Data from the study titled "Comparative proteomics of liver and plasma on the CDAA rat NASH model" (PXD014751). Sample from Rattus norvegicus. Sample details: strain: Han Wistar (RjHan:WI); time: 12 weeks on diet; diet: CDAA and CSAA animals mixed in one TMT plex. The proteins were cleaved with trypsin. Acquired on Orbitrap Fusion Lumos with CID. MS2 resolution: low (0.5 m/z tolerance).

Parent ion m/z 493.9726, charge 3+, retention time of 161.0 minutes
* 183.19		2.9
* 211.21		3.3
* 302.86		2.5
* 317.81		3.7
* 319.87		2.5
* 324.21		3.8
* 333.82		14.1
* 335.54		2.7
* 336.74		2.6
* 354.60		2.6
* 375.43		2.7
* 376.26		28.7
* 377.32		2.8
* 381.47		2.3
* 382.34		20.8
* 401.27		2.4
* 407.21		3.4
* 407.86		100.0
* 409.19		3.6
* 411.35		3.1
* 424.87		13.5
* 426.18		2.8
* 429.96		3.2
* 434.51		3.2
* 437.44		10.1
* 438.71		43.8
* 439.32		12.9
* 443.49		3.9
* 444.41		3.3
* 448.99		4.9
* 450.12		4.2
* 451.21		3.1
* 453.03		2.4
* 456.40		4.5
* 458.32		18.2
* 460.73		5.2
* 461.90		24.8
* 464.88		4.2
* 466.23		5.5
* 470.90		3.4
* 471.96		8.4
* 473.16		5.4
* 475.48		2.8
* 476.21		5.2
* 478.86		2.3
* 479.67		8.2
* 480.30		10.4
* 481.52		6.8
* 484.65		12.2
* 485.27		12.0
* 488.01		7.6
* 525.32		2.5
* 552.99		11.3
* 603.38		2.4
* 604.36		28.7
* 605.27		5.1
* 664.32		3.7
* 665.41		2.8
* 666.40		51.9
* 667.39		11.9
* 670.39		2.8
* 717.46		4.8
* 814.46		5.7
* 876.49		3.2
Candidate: (+229.16)-HLWPLLDK(+229.16)
Probability: 0.98
Modified residues: a TMT 6/10/11-plex tag on the N-terminus and a TMT 6/10/11-plex tag on K8
Formula: C66[13C]8H116N14[15N]2O15
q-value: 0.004
Protein's organism: Rattus norvegicus
Peptide ends: one end was not made by the enzyme
Order not fixed by the main ion series: H1-L2, L6-D7
Peak annotations: 376.26 y1; 604.36 y3; 717.46 y4; 814.46 y5; 407.86 y5²⁺; 480.30 b2; 666.40 b3; 333.82 b3²⁺; 382.34 b4²⁺; 876.49 b5; 438.71 b5²⁺; 552.99 b7²⁺; 377.32 y1 isotope; 605.27 y3 isotope; 667.39 b3 isotope